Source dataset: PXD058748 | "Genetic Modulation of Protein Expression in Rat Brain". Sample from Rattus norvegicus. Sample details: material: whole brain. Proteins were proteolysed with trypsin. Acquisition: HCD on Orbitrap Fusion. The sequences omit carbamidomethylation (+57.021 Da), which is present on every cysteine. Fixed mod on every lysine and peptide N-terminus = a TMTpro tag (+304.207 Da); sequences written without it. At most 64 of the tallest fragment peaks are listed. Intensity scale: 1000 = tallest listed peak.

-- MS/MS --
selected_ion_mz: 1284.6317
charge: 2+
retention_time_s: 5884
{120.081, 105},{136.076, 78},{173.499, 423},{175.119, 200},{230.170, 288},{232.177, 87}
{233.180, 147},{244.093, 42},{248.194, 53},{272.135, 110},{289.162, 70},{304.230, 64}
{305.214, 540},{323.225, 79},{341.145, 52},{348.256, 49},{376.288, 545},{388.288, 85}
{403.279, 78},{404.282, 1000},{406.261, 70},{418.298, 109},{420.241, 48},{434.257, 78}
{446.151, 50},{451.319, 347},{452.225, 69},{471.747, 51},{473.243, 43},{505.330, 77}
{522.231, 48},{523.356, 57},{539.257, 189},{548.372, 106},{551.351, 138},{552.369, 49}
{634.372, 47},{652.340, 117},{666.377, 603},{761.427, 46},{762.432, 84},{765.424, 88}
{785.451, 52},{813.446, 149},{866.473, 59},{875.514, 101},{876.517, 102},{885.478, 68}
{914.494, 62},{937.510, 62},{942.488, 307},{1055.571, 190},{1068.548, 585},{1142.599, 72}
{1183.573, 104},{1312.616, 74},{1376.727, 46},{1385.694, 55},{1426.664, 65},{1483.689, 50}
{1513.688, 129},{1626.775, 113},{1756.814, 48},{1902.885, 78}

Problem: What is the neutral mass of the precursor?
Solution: 2567.249 Da, i.e. (m/z − 1.00728) × 2.

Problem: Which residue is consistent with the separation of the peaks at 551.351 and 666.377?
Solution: Measured gap 115.026 versus residue mass 115.027: a match to aspartate (D).

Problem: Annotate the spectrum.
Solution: 120.081 is imm. F | 136.076 is imm. Y | 175.119 is y1 | 244.093 is internal NE | 272.135 is y2-NH3 | 289.162 is y2 | 305.214 is whole tag | 376.288 is a1 | 404.282 is b1 | 446.151 is internal SNED | 452.225 is y3 | 522.231 is y4-NH3 | 523.356 is a2 | 539.257 is y4 | 551.351 is b2 | 652.340 is y5 | 666.377 is b3 | 765.424 is y6 | 785.451 is a4 | 813.446 is b4 | 866.473 is y7 | 914.494 is a5 | 937.510 is y8 | 942.488 is b5 | 1055.571 is b6 | 1068.548 is y9 | 1142.599 is b7 | 1183.573 is y10 | 1312.616 is y11 | 1385.694 is b9 | 1426.664 is y12 | 1483.689 is b10-NH3 | 1513.688 is y13 | 1626.775 is y14 | 1902.885 is y16

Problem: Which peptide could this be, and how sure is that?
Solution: VFDFELSNEDMATLLSYNR, 0.99